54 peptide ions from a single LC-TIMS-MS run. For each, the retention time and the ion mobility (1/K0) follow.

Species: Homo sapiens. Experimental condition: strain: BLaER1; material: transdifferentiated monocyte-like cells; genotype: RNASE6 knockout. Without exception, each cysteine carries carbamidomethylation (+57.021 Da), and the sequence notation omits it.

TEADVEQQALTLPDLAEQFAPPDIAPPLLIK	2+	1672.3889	95.1	1.525
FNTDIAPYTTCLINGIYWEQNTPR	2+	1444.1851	88.2	1.393
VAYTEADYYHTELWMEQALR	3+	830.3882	81.2	0.943
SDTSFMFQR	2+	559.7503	43.1	0.866
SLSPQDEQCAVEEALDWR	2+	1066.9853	81.4	1.162
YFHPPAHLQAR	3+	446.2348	18.3	0.808
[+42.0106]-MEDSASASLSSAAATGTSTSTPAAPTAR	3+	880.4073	62.8	1.163
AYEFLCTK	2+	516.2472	39.7	0.839
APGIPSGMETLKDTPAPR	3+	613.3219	48.7	0.927
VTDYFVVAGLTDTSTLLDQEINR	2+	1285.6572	90.9	1.325
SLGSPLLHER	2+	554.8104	25.5	0.894
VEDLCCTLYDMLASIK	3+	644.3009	94.3	0.860
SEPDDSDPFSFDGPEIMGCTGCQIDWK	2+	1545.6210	86.3	1.401
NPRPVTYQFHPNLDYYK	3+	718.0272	50.2	0.924
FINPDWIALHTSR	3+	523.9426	66.0	0.841
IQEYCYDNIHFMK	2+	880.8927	53.6	1.116
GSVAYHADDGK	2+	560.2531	4.7	0.866
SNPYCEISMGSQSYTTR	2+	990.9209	49.0	1.121
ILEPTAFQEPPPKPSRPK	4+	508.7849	36.0	0.788
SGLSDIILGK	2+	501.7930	67.3	0.824
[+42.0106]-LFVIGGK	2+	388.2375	70.7	0.760
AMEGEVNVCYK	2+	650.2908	29.6	0.918
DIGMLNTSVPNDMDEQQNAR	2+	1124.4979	63.6	1.203
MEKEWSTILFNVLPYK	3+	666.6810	95.1	0.869
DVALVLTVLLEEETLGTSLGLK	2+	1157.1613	95.4	1.409
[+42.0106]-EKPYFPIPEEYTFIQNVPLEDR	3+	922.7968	88.0	0.976
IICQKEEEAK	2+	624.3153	6.1	0.950
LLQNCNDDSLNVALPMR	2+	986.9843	69.2	1.128
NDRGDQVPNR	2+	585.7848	2.9	0.862
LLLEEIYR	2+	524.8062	66.2	0.884
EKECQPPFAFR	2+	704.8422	34.9	0.950
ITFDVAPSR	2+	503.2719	41.6	0.839
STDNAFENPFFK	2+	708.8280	70.6	0.946
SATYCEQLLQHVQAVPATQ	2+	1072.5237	69.2	1.167
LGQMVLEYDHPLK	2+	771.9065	52.5	1.070
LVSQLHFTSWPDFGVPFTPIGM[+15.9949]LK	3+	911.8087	89.6	0.988
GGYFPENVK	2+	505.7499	30.9	0.823
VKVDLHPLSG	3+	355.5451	21.4	0.736
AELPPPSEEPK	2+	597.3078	45.4	0.903
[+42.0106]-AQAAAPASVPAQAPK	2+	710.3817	24.5	1.021
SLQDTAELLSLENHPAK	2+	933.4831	61.8	1.160
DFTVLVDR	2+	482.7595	62.8	0.821
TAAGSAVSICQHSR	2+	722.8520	10.3	1.034
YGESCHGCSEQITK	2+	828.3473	8.4	1.026
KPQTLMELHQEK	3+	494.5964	12.9	0.793
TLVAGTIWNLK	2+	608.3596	71.1	0.927
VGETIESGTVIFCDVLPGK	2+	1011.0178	81.1	1.178
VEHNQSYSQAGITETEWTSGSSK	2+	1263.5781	37.0	1.261
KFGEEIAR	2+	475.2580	11.1	0.823
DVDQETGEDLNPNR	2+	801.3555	26.4	0.993
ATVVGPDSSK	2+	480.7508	8.1	0.786
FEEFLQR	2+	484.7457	40.0	0.814
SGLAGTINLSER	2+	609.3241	44.5	0.916
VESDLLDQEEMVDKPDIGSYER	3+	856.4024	65.9	0.926